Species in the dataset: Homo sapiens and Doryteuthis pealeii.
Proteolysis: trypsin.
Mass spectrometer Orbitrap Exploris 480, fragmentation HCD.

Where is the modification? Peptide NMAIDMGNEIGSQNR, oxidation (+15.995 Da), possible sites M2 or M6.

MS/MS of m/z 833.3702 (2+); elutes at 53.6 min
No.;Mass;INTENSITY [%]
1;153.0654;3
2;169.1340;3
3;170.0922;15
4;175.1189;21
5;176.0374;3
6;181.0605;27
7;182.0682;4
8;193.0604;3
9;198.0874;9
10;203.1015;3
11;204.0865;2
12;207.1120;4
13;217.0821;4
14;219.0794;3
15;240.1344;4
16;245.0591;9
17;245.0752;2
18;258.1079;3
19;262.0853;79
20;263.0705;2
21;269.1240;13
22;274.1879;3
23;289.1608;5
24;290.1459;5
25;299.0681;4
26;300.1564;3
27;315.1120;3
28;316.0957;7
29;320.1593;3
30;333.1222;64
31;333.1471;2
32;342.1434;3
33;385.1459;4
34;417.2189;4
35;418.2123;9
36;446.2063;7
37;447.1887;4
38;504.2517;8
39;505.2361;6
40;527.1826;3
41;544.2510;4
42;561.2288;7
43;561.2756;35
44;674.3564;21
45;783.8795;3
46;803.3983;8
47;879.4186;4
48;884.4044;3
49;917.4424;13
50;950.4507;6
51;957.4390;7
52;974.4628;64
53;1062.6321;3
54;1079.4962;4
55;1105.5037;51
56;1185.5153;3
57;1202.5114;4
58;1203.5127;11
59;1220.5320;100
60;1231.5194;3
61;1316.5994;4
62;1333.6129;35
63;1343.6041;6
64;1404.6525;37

Looking at b2 at 262.0853, b3 at 333.1222 and y11 at 1220.5320, the match is with M2, not with M6. The modification resides on M2; written in full, NM(+15.99)AIDMGNEIGSQNR.

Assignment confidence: very strong, 99%
Ion assignments: 175.1189 is y1; 198.0874 is b2-CH4SO; 219.0794 is M(+15.99)A internal; 245.0591 is b2-NH3; 262.0853 is b2; 269.1240 is b3-CH4SO; 289.1608 is y2; 300.1564 is AID internal; 315.1120 is b3-H2O; 316.0957 is b3-NH3; 333.1222 is b3; 417.2189 is y3; 418.2123 is a4; 446.2063 is b4; 447.1887 is M(+15.99)AID internal; 504.2517 is y4; 544.2510 is y5-NH3; 561.2288 is b5; 561.2756 is y5; 674.3564 is y6; 803.3983 is y7; 917.4424 is y8; 957.4390 is y9-NH3; 974.4628 is y9; 1105.5037 is y10; 1185.5153 is b12-CH4SO; 1202.5114 is y11-H2O; 1203.5127 is y11-NH3; 1220.5320 is y11; 1316.5994 is y12-NH3; 1333.6129 is y12; 1404.6525 is y13